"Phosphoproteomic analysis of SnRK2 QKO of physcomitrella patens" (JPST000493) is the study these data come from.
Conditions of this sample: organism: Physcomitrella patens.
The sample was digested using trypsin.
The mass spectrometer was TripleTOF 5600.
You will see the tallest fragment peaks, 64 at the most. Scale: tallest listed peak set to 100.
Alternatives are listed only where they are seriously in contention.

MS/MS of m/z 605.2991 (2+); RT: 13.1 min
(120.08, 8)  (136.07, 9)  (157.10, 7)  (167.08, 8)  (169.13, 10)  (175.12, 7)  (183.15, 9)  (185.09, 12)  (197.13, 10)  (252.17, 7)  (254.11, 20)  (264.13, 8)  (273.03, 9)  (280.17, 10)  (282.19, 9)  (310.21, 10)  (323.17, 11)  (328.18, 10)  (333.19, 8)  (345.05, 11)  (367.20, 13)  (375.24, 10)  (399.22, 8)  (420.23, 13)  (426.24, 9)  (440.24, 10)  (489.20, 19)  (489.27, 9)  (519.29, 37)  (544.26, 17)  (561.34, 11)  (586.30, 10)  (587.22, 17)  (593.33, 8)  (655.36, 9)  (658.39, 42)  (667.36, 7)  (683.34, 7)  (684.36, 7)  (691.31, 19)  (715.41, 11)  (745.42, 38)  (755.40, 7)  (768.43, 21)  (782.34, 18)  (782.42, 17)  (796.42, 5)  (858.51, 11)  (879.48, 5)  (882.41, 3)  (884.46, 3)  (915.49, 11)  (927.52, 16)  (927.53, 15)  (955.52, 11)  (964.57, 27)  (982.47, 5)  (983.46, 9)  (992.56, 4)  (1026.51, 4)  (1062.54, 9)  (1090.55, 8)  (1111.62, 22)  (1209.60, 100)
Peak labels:
| m/z | ion |
|---|---|
| 175.12 | y1 |
| 375.24 | y3 |
| 561.34 | y5 |
| 658.39 | y6 |
| 745.42 | y7 |
| 858.51 | y8 |
| 185.09 | b2 |
| 927.52 | y9-H3PO4 |
| 167.08 | b2-H2O |
| 254.11 | b3-H3PO4 |
| 367.20 | b4-H3PO4 |
| 157.10 | a2 |
Possible identities:
* SPS(+79.97)ISPSVSLR - 80%
* S(+79.97)PSISPSVSLR - 15%
Measured neutral mass: 1208.584 Da